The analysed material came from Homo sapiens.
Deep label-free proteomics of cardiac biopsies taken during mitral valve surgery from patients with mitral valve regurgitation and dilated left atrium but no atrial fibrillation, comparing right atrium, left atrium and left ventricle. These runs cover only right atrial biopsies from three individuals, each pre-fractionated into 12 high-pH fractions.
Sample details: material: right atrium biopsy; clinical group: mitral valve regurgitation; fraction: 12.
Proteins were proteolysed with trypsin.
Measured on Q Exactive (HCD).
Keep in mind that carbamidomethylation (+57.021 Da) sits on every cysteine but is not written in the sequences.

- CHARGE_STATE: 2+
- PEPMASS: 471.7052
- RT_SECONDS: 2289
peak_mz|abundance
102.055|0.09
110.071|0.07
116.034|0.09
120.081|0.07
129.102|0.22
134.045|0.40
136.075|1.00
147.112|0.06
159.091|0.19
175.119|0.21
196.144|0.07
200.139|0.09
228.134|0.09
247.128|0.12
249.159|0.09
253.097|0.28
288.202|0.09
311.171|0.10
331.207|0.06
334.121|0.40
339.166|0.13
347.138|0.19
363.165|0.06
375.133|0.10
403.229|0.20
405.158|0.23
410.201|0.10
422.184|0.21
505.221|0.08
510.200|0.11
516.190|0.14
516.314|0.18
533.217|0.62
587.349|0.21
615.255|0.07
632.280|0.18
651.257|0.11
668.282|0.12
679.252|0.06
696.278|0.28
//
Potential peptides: {"WM(+15.99)AQYID": "confident"}
Formula: C43H59N9O13S; Theoretical neutral mass: 941.3953 Da; Share of listed intensity explained: 60%; Residues the ladder does not order: W1-M2
Peak labels:
116.034  y1-H2O
134.045  y1
136.075  Imm-Y
159.091  Imm-W
247.128  y2
334.121  b2
347.138  int M(+15.99)AQ
363.165  int AQY
405.158  b3
505.221  a4
510.200  int M(+15.99)AQY
516.190  b4-NH3
533.217  b4
632.280  b5-CH4SO
668.282  a5
679.252  b5-NH3
696.278  b5